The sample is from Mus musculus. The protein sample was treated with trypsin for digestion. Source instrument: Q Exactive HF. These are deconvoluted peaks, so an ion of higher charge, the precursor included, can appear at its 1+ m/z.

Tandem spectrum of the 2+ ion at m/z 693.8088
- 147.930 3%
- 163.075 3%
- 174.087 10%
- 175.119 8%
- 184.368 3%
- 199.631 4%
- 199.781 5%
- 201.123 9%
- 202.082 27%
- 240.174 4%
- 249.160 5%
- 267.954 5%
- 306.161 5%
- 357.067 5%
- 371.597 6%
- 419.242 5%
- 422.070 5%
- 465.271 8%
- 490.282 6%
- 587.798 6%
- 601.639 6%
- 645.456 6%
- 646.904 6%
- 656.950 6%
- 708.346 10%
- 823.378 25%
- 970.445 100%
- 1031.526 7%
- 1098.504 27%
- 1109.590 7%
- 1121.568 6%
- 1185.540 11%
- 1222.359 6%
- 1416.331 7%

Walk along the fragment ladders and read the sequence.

The uncharged mass of the precursor at m/z 693.8088 (2+) is 1385.603 Da.

y series (read from the C-terminus; start 19.018, water plus a proton):
y1 175.119: +156.101 = R
y2 306.161: +131.042 = M
y3 419.242: +113.081 = L/I
y4 490.282: +71.040 = A
y(n) 708.346: +218.064 = perhaps A + M(+15.99), or M + S (order unknown)
y(n) 823.378: +115.032 = D
y(n) 970.445: +147.067 = F
y(n) 1098.504: +128.059 = Q
y(n) 1185.540: +87.036 = S
What is left from the last y ion to MH+: 201.07 = perhaps N + S (order unknown)

Sequence with mass gaps: [gap 201.07]SQFD[gap 218.064]ALMR. L is written for L/I.

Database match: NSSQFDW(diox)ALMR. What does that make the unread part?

NS accounts for the 201.07 gap (calc. 201.075).
W(diox) accounts for the 218.064 gap (calc. 218.069).
Total: 1385.603 Da calculated, 1385.603 Da from the precursor.

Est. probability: 90%
Fragment matches: a2 174.09 | y1 175.12 | b2 202.08 | y2 306.16 | y3 419.24 | y4 490.28 | y5 708.35 | y6 823.38 | y7 970.45 | y8 1098.50 | y9 1185.54